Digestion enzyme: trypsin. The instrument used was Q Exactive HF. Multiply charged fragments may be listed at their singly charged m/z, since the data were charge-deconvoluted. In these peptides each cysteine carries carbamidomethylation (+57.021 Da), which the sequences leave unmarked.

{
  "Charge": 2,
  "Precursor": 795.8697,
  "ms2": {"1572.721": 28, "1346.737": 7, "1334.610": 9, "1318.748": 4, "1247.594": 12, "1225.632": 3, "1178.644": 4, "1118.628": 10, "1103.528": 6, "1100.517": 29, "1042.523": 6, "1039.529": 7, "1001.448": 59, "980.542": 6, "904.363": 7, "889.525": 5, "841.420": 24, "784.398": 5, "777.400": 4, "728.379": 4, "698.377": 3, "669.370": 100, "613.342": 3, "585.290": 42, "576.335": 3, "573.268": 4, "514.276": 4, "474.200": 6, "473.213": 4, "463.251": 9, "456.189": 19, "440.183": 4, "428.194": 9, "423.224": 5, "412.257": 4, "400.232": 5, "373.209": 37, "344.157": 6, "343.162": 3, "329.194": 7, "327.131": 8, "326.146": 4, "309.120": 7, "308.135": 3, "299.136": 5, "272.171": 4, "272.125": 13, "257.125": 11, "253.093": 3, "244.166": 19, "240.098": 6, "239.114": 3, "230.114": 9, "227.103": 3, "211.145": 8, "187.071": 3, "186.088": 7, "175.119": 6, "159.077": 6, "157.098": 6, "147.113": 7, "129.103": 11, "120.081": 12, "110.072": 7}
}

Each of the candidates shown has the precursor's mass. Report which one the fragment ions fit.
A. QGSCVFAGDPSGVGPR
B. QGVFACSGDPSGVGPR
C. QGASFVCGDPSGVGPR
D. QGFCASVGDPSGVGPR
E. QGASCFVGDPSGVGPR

C (QGASFVCGDPSGVGPR). Ion matches (b and y): 7 for A, 7 for B, 13 for C, 7 for D and 11 for E.

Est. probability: 99%
Fragment ions: 669.37 y7, 1001.45 y10, 1100.52 y11, 841.42 y9, 120.08 F immonium, 1247.59 y12, 257.13 b3, 129.10 internal GV-28, 1334.61 y13, 327.13 b4-17, 186.09 b2, 904.36 b9-18, 329.19 y3, 240.10 b3-17, 344.16 b4, 175.12 y1, 474.20 b5-17, 159.08 internal AS, 157.10 internal GV, 784.40 y8, 326.15 b4-18, 573.27 b6-17, 473.21 b5-18, 272.17 y2, 239.11 b3-18